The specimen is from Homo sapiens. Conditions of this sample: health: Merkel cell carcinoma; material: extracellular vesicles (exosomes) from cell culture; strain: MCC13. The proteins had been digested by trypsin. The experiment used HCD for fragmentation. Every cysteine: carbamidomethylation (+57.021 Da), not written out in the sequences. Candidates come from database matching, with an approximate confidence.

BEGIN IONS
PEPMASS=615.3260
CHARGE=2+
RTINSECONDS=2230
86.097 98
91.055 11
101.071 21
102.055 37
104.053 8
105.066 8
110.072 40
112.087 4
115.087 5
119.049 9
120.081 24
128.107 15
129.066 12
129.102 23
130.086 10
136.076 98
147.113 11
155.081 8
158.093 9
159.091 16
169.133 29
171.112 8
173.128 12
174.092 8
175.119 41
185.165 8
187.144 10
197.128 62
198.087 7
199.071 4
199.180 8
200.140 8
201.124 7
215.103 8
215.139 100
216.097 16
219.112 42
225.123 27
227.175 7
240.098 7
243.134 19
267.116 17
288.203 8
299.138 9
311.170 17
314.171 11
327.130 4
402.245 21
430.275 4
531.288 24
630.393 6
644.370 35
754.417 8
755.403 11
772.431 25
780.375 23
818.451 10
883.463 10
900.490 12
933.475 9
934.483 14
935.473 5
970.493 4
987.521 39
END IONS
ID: (ac)-SLSQQIENIR
Estimated confidence: 99%
Runners-up: none
PTMs: acetylation on the N-terminus
Chemical formula: C51H88N16O19
Calculated monoisotopic mass: 1228.6412 Da
Intensity explained: 48%
Bonds covered: 8 of 9
From protein: Collagen alpha-1(I) chain (COL1A1, P02452)
Residues: 1237-1246
Precursor neutral mass: 1228.637 Da
Fragment matches: y1+ at 175.119; y2+ at 288.203; y3+ at 402.245; y4+ at 531.288; y5+ at 644.370; y6+ at 772.431; y7+ at 900.490; y8+ at 987.521; b2+ at 243.134; y1-NH3+ at 158.093; y6-H2O+ at 754.417; y6-NH3+ at 755.403; y7-NH3+ at 883.463; y8-NH3+ at 970.493; b2-H2O+ at 225.123; a1+ at 102.055; a2+ at 215.139; LS-CO internal at 173.128; SQ-H2O internal at 198.087; LS internal at 201.124; SQ internal at 216.097; immonium L/I at 86.097; immonium Q at 101.071; immonium R-NH3 at 112.087